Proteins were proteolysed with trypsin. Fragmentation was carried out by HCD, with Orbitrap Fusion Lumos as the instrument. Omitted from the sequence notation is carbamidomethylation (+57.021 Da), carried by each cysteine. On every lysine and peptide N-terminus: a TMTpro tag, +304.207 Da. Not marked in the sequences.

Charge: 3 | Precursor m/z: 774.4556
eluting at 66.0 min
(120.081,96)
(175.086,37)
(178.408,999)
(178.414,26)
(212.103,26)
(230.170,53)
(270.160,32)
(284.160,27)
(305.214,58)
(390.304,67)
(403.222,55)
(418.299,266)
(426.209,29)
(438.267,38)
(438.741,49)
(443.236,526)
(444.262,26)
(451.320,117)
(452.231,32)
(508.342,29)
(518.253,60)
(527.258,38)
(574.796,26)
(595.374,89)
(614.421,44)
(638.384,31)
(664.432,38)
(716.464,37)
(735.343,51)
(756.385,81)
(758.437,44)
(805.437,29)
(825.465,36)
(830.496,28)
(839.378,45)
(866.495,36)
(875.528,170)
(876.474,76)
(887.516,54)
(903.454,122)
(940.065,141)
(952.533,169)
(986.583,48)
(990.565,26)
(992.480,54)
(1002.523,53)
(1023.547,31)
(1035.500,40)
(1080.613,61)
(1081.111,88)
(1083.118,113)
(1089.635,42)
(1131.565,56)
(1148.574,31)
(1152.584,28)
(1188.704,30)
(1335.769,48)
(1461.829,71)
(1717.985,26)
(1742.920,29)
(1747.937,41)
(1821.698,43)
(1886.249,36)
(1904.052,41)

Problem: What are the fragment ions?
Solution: y4 = 443.236, y6 +KD = 990.565, y7 +V = 1089.635, y8 +V = 1188.704, y9 +F = 1335.769, y15 = 1904.052, y15++ = 952.533, b1 +L = 418.299, b3 +PV = 614.421, b5 +SE = 830.496, b6 +G = 887.516, b7 +V = 986.583, b12++ = 940.065, y4-NH3 = 426.209, a1 = 390.304, internal PVS = 284.160, imm. F = 120.081, tag ion = 305.214

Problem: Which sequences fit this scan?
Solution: LPVSEGVFVVKDPNGR (99%)

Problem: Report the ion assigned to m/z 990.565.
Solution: What appears at m/z 990.565 is y6, namely the last 6 residues (KDPNGR), charge 1+.